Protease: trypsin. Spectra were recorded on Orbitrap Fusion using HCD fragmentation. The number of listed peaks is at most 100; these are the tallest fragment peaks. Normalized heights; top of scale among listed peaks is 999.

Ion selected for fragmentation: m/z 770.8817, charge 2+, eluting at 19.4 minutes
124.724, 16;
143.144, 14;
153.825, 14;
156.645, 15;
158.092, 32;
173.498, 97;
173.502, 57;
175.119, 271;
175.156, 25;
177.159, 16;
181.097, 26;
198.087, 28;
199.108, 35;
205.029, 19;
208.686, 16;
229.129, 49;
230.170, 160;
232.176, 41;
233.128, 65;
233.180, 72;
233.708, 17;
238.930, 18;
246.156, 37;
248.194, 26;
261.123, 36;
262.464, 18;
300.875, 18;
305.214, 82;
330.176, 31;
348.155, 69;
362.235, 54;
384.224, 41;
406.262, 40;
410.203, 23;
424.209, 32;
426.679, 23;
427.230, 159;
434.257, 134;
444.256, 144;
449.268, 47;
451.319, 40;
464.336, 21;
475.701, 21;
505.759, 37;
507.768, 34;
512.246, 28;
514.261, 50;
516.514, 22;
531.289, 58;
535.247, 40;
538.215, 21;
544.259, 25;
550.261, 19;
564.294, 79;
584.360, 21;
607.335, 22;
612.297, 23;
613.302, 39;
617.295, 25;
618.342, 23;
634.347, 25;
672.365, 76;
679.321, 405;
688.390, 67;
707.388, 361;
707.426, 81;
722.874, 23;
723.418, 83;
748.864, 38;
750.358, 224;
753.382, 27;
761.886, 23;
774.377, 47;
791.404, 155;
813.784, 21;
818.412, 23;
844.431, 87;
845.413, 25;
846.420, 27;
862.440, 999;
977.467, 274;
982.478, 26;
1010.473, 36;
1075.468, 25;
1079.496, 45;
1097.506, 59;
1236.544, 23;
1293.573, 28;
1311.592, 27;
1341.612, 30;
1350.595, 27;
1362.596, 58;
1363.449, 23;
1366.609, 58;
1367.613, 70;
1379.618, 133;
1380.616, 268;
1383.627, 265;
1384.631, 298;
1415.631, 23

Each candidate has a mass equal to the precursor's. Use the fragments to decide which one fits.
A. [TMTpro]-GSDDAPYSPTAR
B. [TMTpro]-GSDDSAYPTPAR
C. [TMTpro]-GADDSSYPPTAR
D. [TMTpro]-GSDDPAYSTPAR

The answer is A. How many b and y ions does each candidate match? 14 for A, 10 for B, 7 for C and 12 for D.

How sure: 0.99
Assignments:
158.092  y1-NH3
175.119  y1
181.097  int PT-H2O
199.108  int PT
229.129  y2-NH3
233.128  int PY-CO
246.156  y2
261.123  int PY
305.214  intact tag
330.176  y3-NH3
348.155  int PYS
362.235  b1
427.230  y4-NH3
444.256  y4
449.268  b2
514.261  y5-NH3
531.289  y5
564.294  b3
617.295  int PYSPTA
679.321  b4
750.358  b5
774.377  y7-NH3
791.404  y7
844.431  y8-H2O
845.413  y8-NH3
846.420  y8-NH3 iso1
862.440  y8
977.467  y9
982.478  a7
1010.473  b7
1075.468  y10-NH3
1079.496  b8-H2O
1097.506  b8